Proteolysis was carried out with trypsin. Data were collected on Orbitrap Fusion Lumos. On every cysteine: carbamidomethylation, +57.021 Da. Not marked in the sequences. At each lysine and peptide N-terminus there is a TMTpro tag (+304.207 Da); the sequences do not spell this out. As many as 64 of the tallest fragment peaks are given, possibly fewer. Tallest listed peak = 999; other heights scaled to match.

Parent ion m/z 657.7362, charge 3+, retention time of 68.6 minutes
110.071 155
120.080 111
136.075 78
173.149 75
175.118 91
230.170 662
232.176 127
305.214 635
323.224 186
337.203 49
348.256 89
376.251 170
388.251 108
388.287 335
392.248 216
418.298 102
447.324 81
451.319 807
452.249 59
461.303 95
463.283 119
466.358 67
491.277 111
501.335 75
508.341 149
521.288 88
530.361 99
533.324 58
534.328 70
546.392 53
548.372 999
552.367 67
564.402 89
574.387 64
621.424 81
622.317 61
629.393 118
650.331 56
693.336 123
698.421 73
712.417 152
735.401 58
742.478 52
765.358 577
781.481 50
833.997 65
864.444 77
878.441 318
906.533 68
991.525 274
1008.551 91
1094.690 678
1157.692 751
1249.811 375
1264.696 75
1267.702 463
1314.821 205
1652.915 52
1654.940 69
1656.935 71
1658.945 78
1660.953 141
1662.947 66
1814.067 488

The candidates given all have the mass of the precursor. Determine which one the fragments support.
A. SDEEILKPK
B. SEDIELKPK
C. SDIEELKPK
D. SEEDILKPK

SEEDILKPK, labeled D. b and y ions with a match: 7 for A, 7 for B, 6 for C and 9 for D.

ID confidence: 99%
Assigned peaks:
y2+ 548.372
y1+ 451.319
tag ion 305.214
b4+ 765.358
b5+ 878.441
b6+ 991.525
b1+ 392.248
b7++ 712.417
y2-H2O+ 530.361
b2+ 521.288
b3+ 650.331
y8-H2O++ 781.481